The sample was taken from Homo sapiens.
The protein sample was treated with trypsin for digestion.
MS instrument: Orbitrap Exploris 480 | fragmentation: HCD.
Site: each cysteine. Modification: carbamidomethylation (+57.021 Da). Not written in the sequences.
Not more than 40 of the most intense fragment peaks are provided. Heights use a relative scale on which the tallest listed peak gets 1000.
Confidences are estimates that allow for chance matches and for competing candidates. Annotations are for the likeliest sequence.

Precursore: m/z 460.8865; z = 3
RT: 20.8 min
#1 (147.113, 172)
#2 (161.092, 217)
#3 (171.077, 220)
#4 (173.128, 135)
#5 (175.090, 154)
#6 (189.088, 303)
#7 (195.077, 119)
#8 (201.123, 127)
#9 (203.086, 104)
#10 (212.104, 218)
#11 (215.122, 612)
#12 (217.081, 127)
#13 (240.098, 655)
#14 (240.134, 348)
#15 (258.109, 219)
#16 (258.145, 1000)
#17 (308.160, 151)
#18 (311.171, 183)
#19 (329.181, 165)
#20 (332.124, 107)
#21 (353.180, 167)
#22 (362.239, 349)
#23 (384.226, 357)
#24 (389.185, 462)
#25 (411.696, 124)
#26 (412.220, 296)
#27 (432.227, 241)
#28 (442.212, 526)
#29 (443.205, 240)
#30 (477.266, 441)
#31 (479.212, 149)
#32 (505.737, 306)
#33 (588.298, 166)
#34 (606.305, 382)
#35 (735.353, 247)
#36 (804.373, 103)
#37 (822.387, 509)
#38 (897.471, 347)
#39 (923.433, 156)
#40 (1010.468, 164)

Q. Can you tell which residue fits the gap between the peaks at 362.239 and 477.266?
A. Subtraction gives 115.027, which matches the residue mass of asparagine (N) with deamidation (115.027).

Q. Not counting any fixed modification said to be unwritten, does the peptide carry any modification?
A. Yes, modified as follows: deamidation on N9.

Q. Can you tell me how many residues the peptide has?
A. It has 12 residues.

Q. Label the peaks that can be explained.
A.
mz,ion
147.113,y_1
240.098,b_2-H2O
258.109,b_2
311.171,QLS-H2O internal
329.181,QLS internal
353.180,b_3-H2O
362.239,y_3
411.696,y_7²⁺
477.266,y_4
505.737,y_9²⁺
588.298,y_5-H2O
606.305,y_5
735.353,y_6
804.373,y_7-H2O
822.387,y_7
923.433,y_8
1010.468,y_9

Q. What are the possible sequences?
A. {"EQLSTSEEN(+0.98)SKK": 0.99}

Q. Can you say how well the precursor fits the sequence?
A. The calculated m/z equals 460.8878; accordingly, the error equals -2.9 ppm.

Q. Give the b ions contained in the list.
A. b2.